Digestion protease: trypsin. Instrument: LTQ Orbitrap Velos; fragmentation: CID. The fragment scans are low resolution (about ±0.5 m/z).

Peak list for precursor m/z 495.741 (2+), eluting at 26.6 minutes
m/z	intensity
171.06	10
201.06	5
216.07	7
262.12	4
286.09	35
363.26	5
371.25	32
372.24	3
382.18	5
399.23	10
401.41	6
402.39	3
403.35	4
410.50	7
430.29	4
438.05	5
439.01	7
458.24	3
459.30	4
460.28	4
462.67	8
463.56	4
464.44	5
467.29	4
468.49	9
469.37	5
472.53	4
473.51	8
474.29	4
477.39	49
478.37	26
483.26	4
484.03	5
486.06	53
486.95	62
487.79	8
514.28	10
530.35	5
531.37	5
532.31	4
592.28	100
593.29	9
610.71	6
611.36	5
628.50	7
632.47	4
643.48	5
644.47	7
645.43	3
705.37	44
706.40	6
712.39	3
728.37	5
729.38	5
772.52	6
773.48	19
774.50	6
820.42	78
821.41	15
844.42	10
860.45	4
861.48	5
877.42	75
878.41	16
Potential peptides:
* LGDIDNTDK, 0.99
PTMs: none | Chemical formula: C40H67N11O18 | Monoisotopic mass: 989.4666 Da | Intensity explained: 63% | Bond coverage: 8 of 8 | Neutral mass: 989.467 Da | Order taken from the database: none
Fragment ions: y2 262.12, y3 363.26, y4 477.39, y5 592.28, y6 705.37, y7 820.42, y8 877.42, b2 171.06, b3 286.09, b4 399.23, b5 514.28, b7 729.38, b8 844.42, y4-H2O 459.30, y8-NH3 860.45, b6-NH3 611.36, b7-NH3 712.39, parent-H2O^2 486.95, y5 isotope 593.29, y6 isotope 706.40, y7 isotope 821.41, y8 isotope 878.41